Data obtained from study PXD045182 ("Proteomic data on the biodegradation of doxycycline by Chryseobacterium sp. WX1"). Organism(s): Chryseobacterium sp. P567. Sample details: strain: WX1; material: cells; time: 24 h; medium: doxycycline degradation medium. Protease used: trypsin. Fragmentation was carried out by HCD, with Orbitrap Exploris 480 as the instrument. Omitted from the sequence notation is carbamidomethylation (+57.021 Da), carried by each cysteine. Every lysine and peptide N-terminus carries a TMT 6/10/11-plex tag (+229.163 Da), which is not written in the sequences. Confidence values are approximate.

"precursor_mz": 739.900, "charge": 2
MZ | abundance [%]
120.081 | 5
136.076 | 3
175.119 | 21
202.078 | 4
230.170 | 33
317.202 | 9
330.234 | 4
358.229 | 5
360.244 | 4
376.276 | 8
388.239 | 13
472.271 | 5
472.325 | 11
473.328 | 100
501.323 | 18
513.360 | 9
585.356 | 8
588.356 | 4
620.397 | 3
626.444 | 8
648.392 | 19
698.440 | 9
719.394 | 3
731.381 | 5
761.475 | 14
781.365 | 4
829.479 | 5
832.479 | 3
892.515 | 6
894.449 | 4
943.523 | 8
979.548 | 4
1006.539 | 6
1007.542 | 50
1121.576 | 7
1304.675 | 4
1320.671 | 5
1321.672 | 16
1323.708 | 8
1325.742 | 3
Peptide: QNLIMNVFDR
Certainty: almost certain
Other candidates: n/a
Calculated mass: 1477.7914 Da; Intensity explained: 38%; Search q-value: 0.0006; Protein match: Gliding motility-associated C-terminal domain-containing protein (EU348_14930, A0A411DPU5); Location: 633-642; Observed mass: 1477.785 Da; Order not shown by the fragments: V7-D9
Annotation: 120.081 is immonium F | 175.119 is y1 | 230.170 is cleaved tag | 330.234 is a1 | 358.229 is b1 | 472.271 is b2 | 585.356 is b3 | 698.440 is b4 | 781.365 is y6 | 829.479 is b5 | 894.449 is y7 | 943.523 is b6 | 1007.542 is y8 | 1121.576 is y9 | 1304.675 is b9
Apparently also in the isolation window: SALFLMDPK (2+), giving 376.276 is y1 | 388.239 is b2 | 473.328 is y2 | 501.323 is b3 | 588.356 is y3 | 648.392 is b4 | 719.394 is y4 | 761.475 is b5 | 832.479 is y5 | 892.515 is b6 | 979.548 is y6